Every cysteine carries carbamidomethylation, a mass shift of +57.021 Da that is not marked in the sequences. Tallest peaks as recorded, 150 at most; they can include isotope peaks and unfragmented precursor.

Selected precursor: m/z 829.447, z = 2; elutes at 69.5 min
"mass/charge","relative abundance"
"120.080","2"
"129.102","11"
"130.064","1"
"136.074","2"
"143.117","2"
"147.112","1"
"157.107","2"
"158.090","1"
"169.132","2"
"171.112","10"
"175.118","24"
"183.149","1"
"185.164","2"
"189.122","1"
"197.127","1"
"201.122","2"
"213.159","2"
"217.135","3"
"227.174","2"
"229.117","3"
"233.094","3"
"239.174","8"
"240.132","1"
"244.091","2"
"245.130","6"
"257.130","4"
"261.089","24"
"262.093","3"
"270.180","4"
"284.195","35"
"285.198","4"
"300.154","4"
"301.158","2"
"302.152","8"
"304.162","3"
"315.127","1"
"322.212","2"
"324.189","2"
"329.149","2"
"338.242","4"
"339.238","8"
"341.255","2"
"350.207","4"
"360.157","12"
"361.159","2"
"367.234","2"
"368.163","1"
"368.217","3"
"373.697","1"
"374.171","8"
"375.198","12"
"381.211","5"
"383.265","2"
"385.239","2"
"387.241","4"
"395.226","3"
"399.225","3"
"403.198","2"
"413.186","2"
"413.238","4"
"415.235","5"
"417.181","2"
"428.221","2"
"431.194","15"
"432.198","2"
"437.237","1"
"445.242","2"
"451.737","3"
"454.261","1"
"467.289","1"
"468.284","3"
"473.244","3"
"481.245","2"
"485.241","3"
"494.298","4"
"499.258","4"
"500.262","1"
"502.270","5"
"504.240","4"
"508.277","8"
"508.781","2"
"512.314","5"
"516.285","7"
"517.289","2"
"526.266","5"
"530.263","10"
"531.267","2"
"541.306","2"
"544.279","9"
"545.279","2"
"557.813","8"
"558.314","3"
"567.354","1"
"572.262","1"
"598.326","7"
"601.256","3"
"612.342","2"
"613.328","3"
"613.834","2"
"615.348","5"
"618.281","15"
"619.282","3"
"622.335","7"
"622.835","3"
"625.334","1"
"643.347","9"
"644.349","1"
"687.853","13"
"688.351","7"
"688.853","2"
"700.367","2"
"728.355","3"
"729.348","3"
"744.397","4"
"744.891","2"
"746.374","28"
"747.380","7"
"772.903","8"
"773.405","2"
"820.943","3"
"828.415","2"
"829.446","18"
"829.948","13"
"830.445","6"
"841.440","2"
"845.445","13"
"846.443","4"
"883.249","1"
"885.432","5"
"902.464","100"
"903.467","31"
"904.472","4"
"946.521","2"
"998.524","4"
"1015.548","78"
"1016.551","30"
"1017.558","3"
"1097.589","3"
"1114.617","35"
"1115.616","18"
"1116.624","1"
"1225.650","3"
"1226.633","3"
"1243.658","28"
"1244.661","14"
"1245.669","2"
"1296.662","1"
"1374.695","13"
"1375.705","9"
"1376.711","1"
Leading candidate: LGLMEVLGVKNEAER
Posterior probability: 99%
Next best: n/a
Elemental formula: C71H124N20O23S
Calculated mass: 1656.8869 Da
Cleavages seen: 14 of 14
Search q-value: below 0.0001
Neutral mass: 1656.879 Da
Residues whose order the peaks leave open: none
Peak labels: 902.464: y8 | 1015.548: y9 | 284.195: b3 | 1114.617: y10 | 903.467: y8+i | 1016.551: y9+i | 746.374: y6 | 1243.658: y11 | 261.089: int ME | 175.118: y1 | 829.446: p^2 | 1115.616: y10+i | 431.194: int GLME | 618.281: y5 | 1244.661: y11+i | 829.948: p^2+i | 845.445: y7 | 687.853: y12^2 | 1374.695: y12 | 360.157: int MEV | 375.198: y3 | 171.112: b2 | 1375.705: y12+i | 544.279: b5 | 643.347: b6 | 302.152: int GLM | 557.813: y10^2 | 508.277: y9^2 | 772.903: y14^2 | 374.171: int LME | 622.335: y11^2 | 747.380: y6+i | 516.285: a5 | 688.351: y12^2+i | 830.445: p^2+2i | 245.130: int LM | 615.348: a6 | 415.235: b4 | 526.266: b5-H2O | 885.432: y8-NH3 | 846.443: y7+i | 744.397: y13^2 | 904.472: y8+2i | 998.524: y9-NH3 | 504.240: y4 | 285.198: b3+i | 270.180: int VLG | 387.241: a4 | 1017.558: y9+2i | 473.244: int LMEV | 1225.650: y11-H2O | 217.135: int LM-CO | 233.094: int ME-CO | 820.943: p-NH3^2 | 399.225: int EVLG | 622.835: y11^2+i | 229.117: int EV | 451.737: y8^2 | 619.282: y5+i | 558.314: y10^2+i | 1226.633: y11-NH3 | 613.328: y11-H2O^2 | 601.256: y5-NH3 | 729.348: y6-NH3 | 304.162: y2 | 262.093: int ME+i | 1097.589: y10-NH3 | 201.122: int EV-CO | 185.164: int VL-CO | 508.781: y9^2+i | 432.198: int GLME+i | 143.117: a2 | 157.107: y1-H2O | 213.159: int VL | 1245.669: y11+2i | 688.853: y12^2+2i | 545.279: b5+i | 773.405: y14^2+i | 361.159: int MEV+i | 244.091: int NE | 517.289: a5+i | 613.834: y11-H2O^2+i | 158.090: y1-NH3 | 1116.624: y10+2i | 315.127: int NEA | 625.334: b6-H2O | 1376.711: y12+2i | 644.349: b6+i

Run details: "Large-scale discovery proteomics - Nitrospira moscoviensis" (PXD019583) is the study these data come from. The biological source of the sample is Nitrospira moscoviensis. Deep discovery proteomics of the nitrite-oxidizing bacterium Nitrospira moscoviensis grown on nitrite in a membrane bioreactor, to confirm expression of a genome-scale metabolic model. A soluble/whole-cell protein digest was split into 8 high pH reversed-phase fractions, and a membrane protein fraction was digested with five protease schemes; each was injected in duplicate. The sample: run type: fraction series; strain: M-1; genome: NZ_CP011801.1; material: cells; medium: NOB mineral salts medium with nitrite; setting: membrane bioreactor, steady state; extract: soluble protein fraction, high pH reversed-phase fractionated; fraction: high pH fraction 6. The digesting enzyme was trypsin. Spectra from Q Exactive.